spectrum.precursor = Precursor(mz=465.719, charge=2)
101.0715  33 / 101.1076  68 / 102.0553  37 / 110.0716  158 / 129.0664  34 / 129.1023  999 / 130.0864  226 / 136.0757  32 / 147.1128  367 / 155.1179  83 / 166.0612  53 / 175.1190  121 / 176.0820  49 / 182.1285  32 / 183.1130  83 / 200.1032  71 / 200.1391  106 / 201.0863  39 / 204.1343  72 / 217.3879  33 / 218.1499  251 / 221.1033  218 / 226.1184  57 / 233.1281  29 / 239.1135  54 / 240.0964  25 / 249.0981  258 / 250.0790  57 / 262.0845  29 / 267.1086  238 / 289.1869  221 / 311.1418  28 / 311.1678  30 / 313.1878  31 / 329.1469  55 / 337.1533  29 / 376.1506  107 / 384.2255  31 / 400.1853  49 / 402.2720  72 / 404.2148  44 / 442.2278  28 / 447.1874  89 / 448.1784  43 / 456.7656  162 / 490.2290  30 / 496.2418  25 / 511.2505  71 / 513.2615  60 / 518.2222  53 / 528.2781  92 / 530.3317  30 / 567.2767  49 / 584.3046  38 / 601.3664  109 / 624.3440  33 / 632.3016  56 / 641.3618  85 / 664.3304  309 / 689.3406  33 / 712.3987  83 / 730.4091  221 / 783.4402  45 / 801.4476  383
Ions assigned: y(1) +K = 147.11 | y(2) +A = 218.15 | y(3) +A = 289.19 | y(4) +D = 404.21 | y(5) +Y = 567.28 | y(6) +P = 664.33 | b(2) +EH = 267.11 | y(1)-H2O = 129.10 | y(1)-NH3 = 130.09 | y(2)-H2O = 200.14 | b(2)-H2O = 249.10 | a(1) = 102.06 | a(2) = 239.11 | int(PYD) = 376.15 | int(PYDA) = 447.19 | int(PYDAA) = 518.22 | imm(K) = 101.11 | imm(H) = 110.07 | imm(Y) = 136.08
Peptide call: EHPYDAAK (0.99)
Chemical formula: C41H59N11O14 | Explained intensity: 54% | Backbone bonds with an ion: 6 of 7

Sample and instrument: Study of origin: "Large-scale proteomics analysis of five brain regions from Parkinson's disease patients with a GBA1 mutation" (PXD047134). Sample from Homo sapiens. Sample details: material: brain tissue; clinical group: idiopathic Parkinson's disease. The enzyme used for digestion was trypsin. Peptides were fragmented with HCD and the spectra were recorded on Q Exactive HF.